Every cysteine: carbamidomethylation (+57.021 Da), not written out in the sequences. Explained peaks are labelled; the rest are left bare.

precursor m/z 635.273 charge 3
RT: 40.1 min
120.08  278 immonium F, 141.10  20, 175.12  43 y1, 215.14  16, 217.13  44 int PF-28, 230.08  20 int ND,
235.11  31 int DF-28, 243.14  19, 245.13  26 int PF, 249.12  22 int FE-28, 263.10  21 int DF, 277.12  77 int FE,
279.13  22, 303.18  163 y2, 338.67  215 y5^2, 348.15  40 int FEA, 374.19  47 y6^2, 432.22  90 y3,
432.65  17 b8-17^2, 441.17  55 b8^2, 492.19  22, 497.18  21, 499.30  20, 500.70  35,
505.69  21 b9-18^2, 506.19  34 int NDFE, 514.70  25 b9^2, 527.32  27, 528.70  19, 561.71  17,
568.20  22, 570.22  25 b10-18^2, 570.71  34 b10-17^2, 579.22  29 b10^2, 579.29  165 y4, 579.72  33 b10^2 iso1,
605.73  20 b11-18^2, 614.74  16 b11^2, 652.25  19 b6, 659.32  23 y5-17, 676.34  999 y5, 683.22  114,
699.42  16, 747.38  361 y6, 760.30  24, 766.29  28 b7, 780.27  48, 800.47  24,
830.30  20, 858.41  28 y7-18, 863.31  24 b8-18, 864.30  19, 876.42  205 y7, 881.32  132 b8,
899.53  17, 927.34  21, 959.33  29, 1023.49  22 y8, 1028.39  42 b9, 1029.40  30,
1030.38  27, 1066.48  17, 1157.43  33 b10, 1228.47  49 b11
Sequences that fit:
- (ac)-PHCSGANDFEAPFEQR (confidence 0.99)
Formula: C81H114N24O28S | Intensity explained: 84% | Backbone bonds with an ion: 10 of 15 | Source protein: Homeobox protein Hox-C10 (HOXC10, Q9NYD6) | Residues: 162-177 | Protein's organism: Homo sapiens | Residues the ladder does not order: P1-A6

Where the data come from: Organism(s): Homo sapiens. Fragmentation type: HCD.